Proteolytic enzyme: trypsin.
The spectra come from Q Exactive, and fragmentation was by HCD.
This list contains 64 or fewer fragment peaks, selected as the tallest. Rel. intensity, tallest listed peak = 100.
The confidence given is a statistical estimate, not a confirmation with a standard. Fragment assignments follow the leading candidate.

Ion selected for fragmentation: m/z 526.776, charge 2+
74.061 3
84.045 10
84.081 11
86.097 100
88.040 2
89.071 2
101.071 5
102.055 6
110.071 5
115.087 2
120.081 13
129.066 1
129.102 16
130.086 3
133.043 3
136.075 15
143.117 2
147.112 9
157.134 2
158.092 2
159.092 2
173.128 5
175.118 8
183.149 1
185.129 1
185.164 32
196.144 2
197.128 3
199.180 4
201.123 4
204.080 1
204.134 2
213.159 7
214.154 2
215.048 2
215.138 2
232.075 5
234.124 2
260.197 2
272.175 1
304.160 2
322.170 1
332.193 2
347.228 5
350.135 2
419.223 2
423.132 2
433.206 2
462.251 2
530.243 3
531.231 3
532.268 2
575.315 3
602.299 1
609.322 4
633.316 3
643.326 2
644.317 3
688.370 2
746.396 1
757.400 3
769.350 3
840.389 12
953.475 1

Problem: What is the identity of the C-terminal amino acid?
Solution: K = lysine.

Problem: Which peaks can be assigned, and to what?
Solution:
imm L/I	86.10
a2	185.16
y1-H2O	129.10
imm F	120.08
y7	840.39
imm K-NH3	84.08
y1	147.11
b2	213.16
int AC(cam)	232.08
int SL-CO	173.13
y3	347.23
int SL	201.12
y5	609.32
y1-NH3	130.09
y6	769.35
imm C(cam)	133.04
int IA-CO	157.13
y4	462.25
int FDS	350.14
int C(cam)FD	423.13
imm D	88.04
y2	260.20
y8	953.48
int IA	185.13
int AC(cam)-CO	204.08

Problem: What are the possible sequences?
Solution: VIAC(cam)FDSLK
ID confidence: 0.99
Next best: nothing close

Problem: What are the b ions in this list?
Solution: b2.

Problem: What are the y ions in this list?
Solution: y1, y2, y3, y4, y5, y6, y7 and y8.